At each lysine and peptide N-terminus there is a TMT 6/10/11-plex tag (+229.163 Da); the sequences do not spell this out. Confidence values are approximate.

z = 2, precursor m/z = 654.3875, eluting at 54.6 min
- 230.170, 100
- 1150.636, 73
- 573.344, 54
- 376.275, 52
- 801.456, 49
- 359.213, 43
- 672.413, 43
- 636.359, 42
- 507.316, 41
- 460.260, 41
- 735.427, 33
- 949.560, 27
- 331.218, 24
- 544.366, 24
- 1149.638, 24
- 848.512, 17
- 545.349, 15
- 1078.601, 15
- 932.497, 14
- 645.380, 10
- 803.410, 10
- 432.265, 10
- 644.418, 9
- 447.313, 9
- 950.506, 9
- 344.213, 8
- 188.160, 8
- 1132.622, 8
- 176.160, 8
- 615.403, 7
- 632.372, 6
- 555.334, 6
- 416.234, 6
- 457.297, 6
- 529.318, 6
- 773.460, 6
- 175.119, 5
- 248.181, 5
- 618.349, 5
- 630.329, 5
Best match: ETLVEMK, 99%
PTMs: only the fixed ones; Molecular formula: C52[13C]8H104N10[15N]2O17S; Calculated mass: 1306.7572 Da; Protein: Heat shock protein cognate 20 (Hsc20, A8JNT7)
Identified fragments: y1 = 376.275; y2 = 507.316; y3 = 636.359; y4 = 735.427; y5 = 848.512; y6 = 949.560; b1 = 359.213; b2 = 460.260; b3 = 573.344; b4 = 672.413; b5 = 801.456; b6 = 932.497; y3-H2O = 618.349; b3-H2O = 555.334; a1 = 331.218; a2 = 432.265; a3 = 545.349; a4 = 644.418; a5 = 773.460; precursor-H2O++ = 645.380; tag ion = 230.170

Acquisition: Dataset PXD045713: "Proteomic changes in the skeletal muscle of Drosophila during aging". Sampled organism(s): Drosophila melanogaster. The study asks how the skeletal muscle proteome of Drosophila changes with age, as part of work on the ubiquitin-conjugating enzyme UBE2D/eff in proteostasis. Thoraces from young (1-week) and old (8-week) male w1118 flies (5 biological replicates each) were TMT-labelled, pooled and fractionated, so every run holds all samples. Conditions of this sample: run type: fraction series; strain: w1118; material: thorax (skeletal muscle), male; mixed conditions: age 1 week and 8 weeks; fraction: 14. Cleavage enzyme: trypsin. Acquired on Orbitrap Fusion with HCD.